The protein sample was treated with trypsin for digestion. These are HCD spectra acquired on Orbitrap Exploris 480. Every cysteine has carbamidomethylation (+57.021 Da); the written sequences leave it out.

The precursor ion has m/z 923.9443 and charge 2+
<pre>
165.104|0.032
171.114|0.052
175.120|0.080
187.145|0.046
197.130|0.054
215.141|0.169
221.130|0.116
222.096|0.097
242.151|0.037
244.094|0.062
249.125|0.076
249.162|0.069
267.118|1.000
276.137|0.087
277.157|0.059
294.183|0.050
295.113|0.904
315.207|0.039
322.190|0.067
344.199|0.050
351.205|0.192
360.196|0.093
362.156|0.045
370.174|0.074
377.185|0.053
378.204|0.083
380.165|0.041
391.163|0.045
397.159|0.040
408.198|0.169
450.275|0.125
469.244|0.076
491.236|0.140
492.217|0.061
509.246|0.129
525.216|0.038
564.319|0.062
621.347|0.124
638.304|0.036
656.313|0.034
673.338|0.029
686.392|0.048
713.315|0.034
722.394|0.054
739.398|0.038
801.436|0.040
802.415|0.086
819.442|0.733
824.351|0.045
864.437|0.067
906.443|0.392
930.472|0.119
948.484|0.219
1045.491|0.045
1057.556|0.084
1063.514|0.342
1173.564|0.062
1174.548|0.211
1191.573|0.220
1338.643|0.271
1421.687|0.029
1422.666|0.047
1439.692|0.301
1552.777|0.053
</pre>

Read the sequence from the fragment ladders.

The neutral mass is 1845.874 Da for the 2+ precursor at m/z 923.9443.

y ions, from the C-terminus, starting at water plus a proton (19.018):
y2 294.183: +275.165 = perhaps F + K (order unknown)
y3 351.205: +57.022 = G
y4 450.275: +99.070 = V
y5 564.319: +114.044 = N
y6 621.347: +57.028 = G
y7 722.394: +101.047 = T
y8 819.442: +97.048 = P
y9 948.484: +129.042 = E
y10 1063.514: +115.030 = D
y11 1191.573: +128.059 = Q
y12 1338.643: +147.070 = F
y13 1439.692: +101.049 = T
y14 1552.777: +113.085 = L/I
What is left from the last y ion to MH+: 294.10 = perhaps F + M(+15.99), or M + Y (order unknown)

b ions in order from the N-terminus, measured from a proton (1.007):
b2 295.113: +294.106 = perhaps F + M(+15.99), or M + Y (order unknown)
b3 408.198: +113.085 = L/I
b4 509.246: +101.048 = T
b5 656.313: +147.067 = F

Partial sequence: [294.106 Da]LTFQDEPTGNVG[275.165 Da]. L stands for leucine or isoleucine, which have the same mass.

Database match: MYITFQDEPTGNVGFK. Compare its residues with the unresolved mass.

294.106 = MY (calculated 294.104)
275.165 = FK (calculated 275.163)
The whole peptide comes to 1845.861 Da, against 1845.874 measured.

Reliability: 99%
Identified fragments: 187.145 -> int IT-CO, 197.130 -> int IT-H2O, 215.141 -> int IT, 221.130 -> int TF-CO, 244.094 -> int QD, 249.125 -> int TF, 267.118 -> a2, 276.137 -> int FQ, 277.157 -> y2-NH3, 294.183 -> y2, 295.113 -> b2, 351.205 -> y3, 360.196 -> int YIT-H2O, 370.174 -> int PTGN, 377.185 -> int TFQ, 378.204 -> int YIT, 391.163 -> int FQD, 408.198 -> b3, 450.275 -> y4, 469.244 -> int PTGNV, 491.236 -> b4-H2O, 509.246 -> b4, 564.319 -> y5, 621.347 -> y6, 638.304 -> b5-H2O, 656.313 -> b5, 722.394 -> y7, 801.436 -> y8-H2O, 802.415 -> y8-NH3, 819.442 -> y8, 930.472 -> y9-H2O, 948.484 -> y9, 1063.514 -> y10, 1173.564 -> y11-H2O, 1174.548 -> y11-NH3, 1191.573 -> y11, 1338.643 -> y12, 1421.687 -> y13-H2O, 1422.666 -> y13-NH3, 1439.692 -> y13, 1552.777 -> y14